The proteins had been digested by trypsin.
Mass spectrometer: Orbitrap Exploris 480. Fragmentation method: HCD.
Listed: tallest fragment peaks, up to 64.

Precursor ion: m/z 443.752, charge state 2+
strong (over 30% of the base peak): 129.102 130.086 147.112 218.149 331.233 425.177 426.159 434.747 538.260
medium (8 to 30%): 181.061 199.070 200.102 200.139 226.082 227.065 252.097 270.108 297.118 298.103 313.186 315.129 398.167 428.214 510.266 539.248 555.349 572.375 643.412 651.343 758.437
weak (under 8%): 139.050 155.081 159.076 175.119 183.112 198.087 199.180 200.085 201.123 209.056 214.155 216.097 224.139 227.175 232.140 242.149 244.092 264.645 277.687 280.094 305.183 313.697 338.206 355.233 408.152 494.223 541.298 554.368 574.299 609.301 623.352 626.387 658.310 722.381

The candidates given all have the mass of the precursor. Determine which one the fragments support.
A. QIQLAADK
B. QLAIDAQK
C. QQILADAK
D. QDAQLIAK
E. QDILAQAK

D, which is QDAQLIAK.

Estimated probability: 99%
Fragment annotation: 129.102: y1-H2O, 130.086: y1-NH3, 147.112: y1, 199.180: internal LI-CO, 200.102: internal AQ, 200.139: y2-H2O, 201.123: y2-NH3, 214.155: internal QL-CO, 216.097: a2, 218.149: y2, 226.082: b2-H2O, 227.065: b2-NH3, 227.175: internal LI, 242.149: internal QL, 244.092: b2, 297.118: b3-H2O, 298.103: b3-NH3, 313.186: internal AQL, 313.697: y6-NH3²⁺, 315.129: b3, 331.233: y3, 355.233: internal QLI, 425.177: b4-H2O, 426.159: b4-NH3, 428.214: internal DAQL, 434.747: precursor-H2O²⁺, 538.260: b5-H2O, 539.248: b5-NH3, 555.349: y5-NH3, 572.375: y5, 626.387: y6-NH3, 643.412: y6, 651.343: b6-H2O, 722.381: b7-H2O, 758.437: y7